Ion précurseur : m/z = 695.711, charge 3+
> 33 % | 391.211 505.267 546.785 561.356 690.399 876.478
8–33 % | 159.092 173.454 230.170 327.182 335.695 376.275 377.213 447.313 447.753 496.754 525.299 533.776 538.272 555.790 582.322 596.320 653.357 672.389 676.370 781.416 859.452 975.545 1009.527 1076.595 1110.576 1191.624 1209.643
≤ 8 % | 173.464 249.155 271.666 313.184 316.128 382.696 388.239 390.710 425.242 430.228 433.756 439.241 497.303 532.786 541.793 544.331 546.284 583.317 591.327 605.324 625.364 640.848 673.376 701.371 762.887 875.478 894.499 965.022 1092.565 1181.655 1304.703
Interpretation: (+229.16)-ASHQQLDTVWENAK(+229.16) - 0.99
Chemical formula: C86[13C]8H147N23[15N]2O28; Calculated monoisotopic mass: 2084.1056 Da; Explained intensity: 86%; Bond coverage: 12 of 13; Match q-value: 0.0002; From protein: Ecto-ADP-ribosyltransferase 3 (ART3, Q13508); Organism: Homo sapiens; Measured neutral mass: 2084.111 Da; Order not fixed by the main ion series: A1-S2
Identified fragments: 159.092 imm. W, 230.170 whole tag, 316.128 int WE, 327.182 b4 2+, 376.275 y1, 382.696 b5-NH3 2+, 388.239 b2, 391.211 b5 2+, 430.228 y5-NH3 2+, 439.241 b6-NH3 2+, 447.313 y2, 447.753 b6 2+, 496.754 b7-NH3 2+, 497.303 a3, 505.267 b7 2+, 525.299 b3, 544.331 y3-NH3, 546.785 b8-H2O 2+, 555.790 b8 2+, 561.356 y3, 596.320 y8 2+, 605.324 b9 2+, 625.364 a4, 653.357 b4, 672.389 y4-H2O, 673.376 y4-NH3, 690.399 y4, 762.887 b11 2+, 781.416 b5, 859.452 y5-NH3, 876.478 y5, 894.499 b6, 975.545 y6, 1009.527 b7, 1076.595 y7, 1092.565 b8-H2O, 1110.576 b8, 1181.655 a9, 1191.624 y8, 1209.643 b9, 1304.703 y9

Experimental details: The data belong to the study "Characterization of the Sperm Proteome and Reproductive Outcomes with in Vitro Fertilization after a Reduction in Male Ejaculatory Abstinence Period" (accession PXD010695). Sample: Homo sapiens. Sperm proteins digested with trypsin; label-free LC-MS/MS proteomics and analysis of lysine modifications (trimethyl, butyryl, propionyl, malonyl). Experimental condition: material: sperm from semen; clinical group: normal. Proteolytic enzyme: trypsin. MS instrument: Orbitrap Fusion | fragmentation: HCD.